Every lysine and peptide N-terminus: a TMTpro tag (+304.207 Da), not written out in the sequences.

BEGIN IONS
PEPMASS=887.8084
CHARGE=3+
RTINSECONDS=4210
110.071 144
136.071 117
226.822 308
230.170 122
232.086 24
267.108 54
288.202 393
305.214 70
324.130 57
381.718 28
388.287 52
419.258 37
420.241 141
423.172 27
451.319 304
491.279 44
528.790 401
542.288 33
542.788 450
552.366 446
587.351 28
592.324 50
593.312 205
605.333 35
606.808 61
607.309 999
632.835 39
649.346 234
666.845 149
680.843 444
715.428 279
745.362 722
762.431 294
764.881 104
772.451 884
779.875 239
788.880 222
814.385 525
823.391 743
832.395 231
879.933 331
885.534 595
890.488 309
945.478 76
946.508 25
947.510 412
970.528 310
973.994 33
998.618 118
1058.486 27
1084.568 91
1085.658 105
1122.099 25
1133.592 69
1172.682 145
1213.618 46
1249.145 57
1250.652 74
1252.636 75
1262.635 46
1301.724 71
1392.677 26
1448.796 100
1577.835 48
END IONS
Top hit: DATGIQGHEFESSIIGYTK [almost certain, 99%]
Chemical formula: C106[13C]14H187N25[15N]4O38
Explained intensity: 74%
Bond coverage: 18 of 18
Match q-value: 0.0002
Protein: Uncharacterized protein (Bd2822, Q6MJF5)
Organism: Bdellovibrio bacteriovorus
Neutral mass: 2660.403 Da
Residues the ladder does not order: none
What each peak is: 607.309 is b9++, 772.451 is y4, 823.391 is b13-H2O++, 745.362 is b11++, 885.534 is y5, 542.788 is b8++, 552.366 is y2, 680.843 is b10++, 947.510 is b7, 879.933 is b14-H2O++, 890.488 is b6, 451.319 is y1, 762.431 is b5, 715.428 is y3, 779.875 is b12-H2O++, 649.346 is b4, 832.395 is b13++, 788.880 is b12++, 1172.682 is y8, 110.071 is imm. H, 420.241 is b1, 998.618 is y6, 1085.658 is y7, 1448.796 is y10, 1084.568 is b8, 945.478 is b15++, 1301.724 is y9, 305.214 is whole tag, 324.130 is int GHE, 267.108 is int HE, 592.324 is b3, 1577.835 is y11, 1213.618 is b9, 491.279 is b2, 973.994 is b16++

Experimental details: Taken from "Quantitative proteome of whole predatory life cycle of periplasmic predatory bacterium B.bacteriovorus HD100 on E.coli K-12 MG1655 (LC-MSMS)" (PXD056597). Sampled organism(s): Bdellovibrio bacteriovorus HD100. The sample: strain: HD100 and K-12 MG1655; material: cell pellet; genotype: wild type; medium: Ca/HEPES buffer. The digestion used trypsin. For these measurements the instrument was Orbitrap Fusion Lumos.